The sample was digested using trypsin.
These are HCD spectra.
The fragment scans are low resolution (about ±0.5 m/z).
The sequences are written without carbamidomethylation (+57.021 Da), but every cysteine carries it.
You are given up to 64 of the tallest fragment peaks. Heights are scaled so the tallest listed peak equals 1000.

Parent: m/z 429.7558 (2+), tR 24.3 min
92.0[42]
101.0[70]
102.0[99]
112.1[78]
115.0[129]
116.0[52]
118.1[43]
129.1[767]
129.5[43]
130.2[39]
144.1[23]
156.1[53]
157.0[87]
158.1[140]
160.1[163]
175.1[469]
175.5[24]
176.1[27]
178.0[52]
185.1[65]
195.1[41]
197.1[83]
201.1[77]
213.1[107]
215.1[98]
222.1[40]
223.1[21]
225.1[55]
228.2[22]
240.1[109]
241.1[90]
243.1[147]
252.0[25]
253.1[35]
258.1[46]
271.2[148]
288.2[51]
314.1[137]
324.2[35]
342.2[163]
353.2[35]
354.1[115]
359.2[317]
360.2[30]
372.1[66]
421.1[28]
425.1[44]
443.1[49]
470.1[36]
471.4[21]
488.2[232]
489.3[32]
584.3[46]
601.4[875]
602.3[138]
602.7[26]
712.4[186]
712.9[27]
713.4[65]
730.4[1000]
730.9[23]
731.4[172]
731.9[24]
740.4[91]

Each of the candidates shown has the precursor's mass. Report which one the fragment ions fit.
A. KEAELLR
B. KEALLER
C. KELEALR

Chosen: C (KELEALR).

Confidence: secure
Assignments:
y1 +R 175.1
y2 +L 288.2
y3 +A 359.2
y4 +E 488.2
y5 +L 601.4
y6 +E 730.4
b2 +KE 258.1
y1-H2O 157.0
y1-NH3 158.1
y2-NH3 271.2
y3-NH3 342.2
y5-NH3 584.3
y6-H2O 712.4
b2-H2O 240.1
b3-H2O 353.2
b3-NH3 354.1
a1 101.0
y3 13C 360.2
y4 13C 489.3
y5 13C 602.3